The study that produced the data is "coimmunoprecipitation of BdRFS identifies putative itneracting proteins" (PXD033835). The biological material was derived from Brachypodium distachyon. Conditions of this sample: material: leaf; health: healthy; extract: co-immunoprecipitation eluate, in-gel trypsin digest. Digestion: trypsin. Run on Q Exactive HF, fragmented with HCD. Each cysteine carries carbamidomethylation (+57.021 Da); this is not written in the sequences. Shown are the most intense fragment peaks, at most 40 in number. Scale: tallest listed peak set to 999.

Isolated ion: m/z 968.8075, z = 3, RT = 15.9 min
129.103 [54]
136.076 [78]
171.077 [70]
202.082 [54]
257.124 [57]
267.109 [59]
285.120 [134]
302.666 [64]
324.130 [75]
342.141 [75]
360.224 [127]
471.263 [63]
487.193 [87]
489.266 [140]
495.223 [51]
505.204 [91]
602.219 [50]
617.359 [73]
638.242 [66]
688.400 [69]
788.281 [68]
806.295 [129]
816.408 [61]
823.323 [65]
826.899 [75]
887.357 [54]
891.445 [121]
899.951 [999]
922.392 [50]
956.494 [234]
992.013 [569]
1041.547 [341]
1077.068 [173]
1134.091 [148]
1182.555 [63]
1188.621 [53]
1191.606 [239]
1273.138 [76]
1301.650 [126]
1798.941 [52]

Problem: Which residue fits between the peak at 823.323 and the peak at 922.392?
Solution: Subtraction gives 99.069, which matches the residue mass of valine (V) (99.068).

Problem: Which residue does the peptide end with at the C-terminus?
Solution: Lysine (K).

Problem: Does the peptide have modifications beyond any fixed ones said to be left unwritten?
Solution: The answer is no.

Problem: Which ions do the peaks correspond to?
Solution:
- y1-H2O, 129.103
- Y immonium, 136.076
- b3, 202.082
- b4-H2O, 285.120
- b5-H2O, 342.141
- y3, 360.224
- y4-H2O, 471.263
- y4, 489.266
- b6-H2O, 505.204
- y5, 617.359
- b7, 638.242
- y6, 688.400
- b9-NH3, 806.295
- b9, 823.323
- y17-NH3 2+, 891.445
- y17 2+, 899.951
- b10, 922.392
- y18 2+, 956.494
- y19 2+, 992.013
- y20 2+, 1041.547
- y21 2+, 1077.068
- y22 2+, 1134.091
- y10, 1188.621
- y23 2+, 1191.606
- y24 2+, 1273.138
- y25 2+, 1301.650

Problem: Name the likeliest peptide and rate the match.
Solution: GGSTGYDNAVALPAGGRGDEEELAKENVK (confidence 99%)

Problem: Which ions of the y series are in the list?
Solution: y3, y4, y5, y6, y10, y17, y18, y19, y20, y21, y22, y23, y24 and y25.

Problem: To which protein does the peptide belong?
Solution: 33 kDa subunit of oxygen evolving system of photosystem II (LOC100827507, I1H3F3), residues 244 to 272.